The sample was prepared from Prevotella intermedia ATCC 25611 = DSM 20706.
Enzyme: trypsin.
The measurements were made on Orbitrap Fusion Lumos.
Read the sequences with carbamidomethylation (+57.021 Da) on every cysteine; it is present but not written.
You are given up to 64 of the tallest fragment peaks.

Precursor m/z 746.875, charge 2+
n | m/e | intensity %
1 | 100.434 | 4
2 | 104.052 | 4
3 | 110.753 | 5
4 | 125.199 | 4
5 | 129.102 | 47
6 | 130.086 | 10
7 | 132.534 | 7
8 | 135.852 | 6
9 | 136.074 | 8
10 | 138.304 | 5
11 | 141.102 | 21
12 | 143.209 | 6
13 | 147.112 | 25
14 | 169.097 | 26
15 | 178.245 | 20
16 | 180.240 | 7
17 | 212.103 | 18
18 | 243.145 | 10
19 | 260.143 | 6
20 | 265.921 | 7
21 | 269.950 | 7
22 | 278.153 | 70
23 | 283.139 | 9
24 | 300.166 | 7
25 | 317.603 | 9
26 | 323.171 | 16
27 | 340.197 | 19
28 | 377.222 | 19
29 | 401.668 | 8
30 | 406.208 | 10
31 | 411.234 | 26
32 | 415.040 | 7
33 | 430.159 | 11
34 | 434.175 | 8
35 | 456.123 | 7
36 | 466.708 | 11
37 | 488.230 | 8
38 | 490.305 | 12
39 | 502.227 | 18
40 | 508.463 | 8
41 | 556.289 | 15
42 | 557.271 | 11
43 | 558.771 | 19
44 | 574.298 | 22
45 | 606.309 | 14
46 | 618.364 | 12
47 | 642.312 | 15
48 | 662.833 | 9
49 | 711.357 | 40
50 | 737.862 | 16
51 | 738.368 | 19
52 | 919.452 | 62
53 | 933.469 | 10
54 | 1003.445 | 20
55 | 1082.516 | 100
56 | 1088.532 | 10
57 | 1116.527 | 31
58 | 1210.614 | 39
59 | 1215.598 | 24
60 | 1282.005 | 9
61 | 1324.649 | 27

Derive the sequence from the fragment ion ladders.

Given a precursor m/z of 746.875 and a charge of 2+, the neutral mass equals 1491.735 Da.

Start at 19.018 (water plus a proton) and follow the y series from the C-terminus:
y1 147.112: +128.094 = K
y2 278.153: +131.041 = M
y3 377.222: +99.069 = V
y4 490.305: +113.083 = L/I
y5 618.364: +128.059 = Q
y? 919.452: +301.088 = a gap, perhaps D + W
y? 1082.516: +163.064 = Y
y? 1210.614: +128.098 = K
y? 1324.649: +114.035 = N
Gap from the last y ion to MH+: 168.09 = a gap, perhaps A + P

b series, read from the N-terminus, starting from a proton (1.007):
b2 169.097: +168.090 = a gap, perhaps A + P
b3 283.139: +114.042 = N
b4 411.234: +128.095 = K
b5 574.298: +163.064 = Y
b? 1003.445: +429.147 = a gap that this step does not resolve
b? 1116.527: +113.082 = L/I
b? 1215.598: +99.071 = V
Last b -> MH+ - H2O (whole peptide): 259.13 = a gap, perhaps K + M

Result: [168.090 Da]NKY[301.088 Da]QLVMK, incomplete where a mass is shown. I and L are not distinguished.

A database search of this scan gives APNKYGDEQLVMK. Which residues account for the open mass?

AP weighs 168.090, for the gap of 168.090.
GDE weighs 301.091, for the gap of 301.088.
Peptide mass: 1491.739 Da (calculated).

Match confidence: near certain, 99%
Ion assignments: 104.05 = immonium M | 129.10 = y_1-H2O | 130.09 = y_1-NH3 | 136.07 = immonium Y | 141.10 = a_2 | 147.11 = y_1 | 169.10 = b_2 | 212.10 = internal PN | 243.15 = internal NK | 260.14 = y_2-H2O | 278.15 = y_2 | 283.14 = b_3 | 340.20 = internal PNK | 377.22 = y_3 | 406.21 = internal NKY | 411.23 = b_4 | 430.16 = internal GDEQ | 490.31 = y_4 | 502.23 = b_9++ | 556.29 = b_5-H2O | 557.27 = b_5-NH3 | 558.77 = b_10++ | 574.30 = b_5 | 618.36 = y_5 | 662.83 = y_11++ | 711.36 = y_12++ | 738.37 = precursor-NH3++ | 919.45 = y_8 | 1003.45 = b_9 | 1082.52 = y_9 | 1088.53 = a_10 | 1116.53 = b_10 | 1210.61 = y_10 | 1215.60 = b_11 | 1324.65 = y_11